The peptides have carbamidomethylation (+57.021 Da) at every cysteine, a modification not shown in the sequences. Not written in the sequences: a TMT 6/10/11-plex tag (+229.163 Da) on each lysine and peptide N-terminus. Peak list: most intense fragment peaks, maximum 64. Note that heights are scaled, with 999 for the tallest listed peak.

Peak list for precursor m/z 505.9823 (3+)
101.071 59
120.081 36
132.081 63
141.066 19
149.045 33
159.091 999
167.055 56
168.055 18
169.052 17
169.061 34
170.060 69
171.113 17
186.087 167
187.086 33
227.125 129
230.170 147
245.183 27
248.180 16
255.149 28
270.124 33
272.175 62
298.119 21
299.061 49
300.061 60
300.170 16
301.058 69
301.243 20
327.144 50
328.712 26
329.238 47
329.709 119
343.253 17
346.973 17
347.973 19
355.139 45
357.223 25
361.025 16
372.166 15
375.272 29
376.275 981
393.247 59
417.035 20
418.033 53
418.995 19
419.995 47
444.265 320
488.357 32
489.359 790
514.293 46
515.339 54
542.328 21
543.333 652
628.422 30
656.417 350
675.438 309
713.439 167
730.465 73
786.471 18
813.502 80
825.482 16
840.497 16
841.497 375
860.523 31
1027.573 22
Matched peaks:
| m/z | ion |
|---|---|
| 376.275 | y1 +K |
| 489.359 | y2 +L |
| 245.183 | y2++ |
| 675.438 | y3 +W |
| 860.523 | y5 +GQ |
| 329.238 | b1 +V |
| 444.265 | b2 +D |
| 543.333 | b3 +V |
| 656.417 | b4 +I |
| 713.439 | b5 +G |
| 841.497 | b6 +Q |
| 1027.573 | b7 +W |
| 329.709 | y3-NH3++ |
| 786.471 | y4-NH3 |
| 301.243 | a1 |
| 515.339 | a3 |
| 628.422 | a4 |
| 813.502 | a6 |
| 171.113 | IG internal |
| 186.087 | GQ internal |
| 272.175 | WL-CO internal |
| 300.170 | WL internal |
| 372.166 | GQW internal |
| 101.071 | Imm-Q |
| 159.091 | Imm-W |
| 230.170 | tag ion |
Proposed peptides:
- VDVIGQWLK [almost certain]
Theoretical neutral mass: 1514.9226 Da | Precursor error: +1.6 ppm | From protein: aminomethyltransferase (gcvT, A0A6P1ZJM9) | Protein positions: 119-127 | Neutral mass: 1514.925 Da | Order taken from the database: none

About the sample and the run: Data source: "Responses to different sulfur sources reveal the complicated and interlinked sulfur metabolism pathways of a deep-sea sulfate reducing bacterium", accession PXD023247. The sample was taken from Oceanidesulfovibrio marinus. Sample details: run type: fraction series; strain: CS1; material: cells. Digestion of the proteins employed trypsin. The fragmentation method was HCD, and the measurements were made on Q Exactive Plus.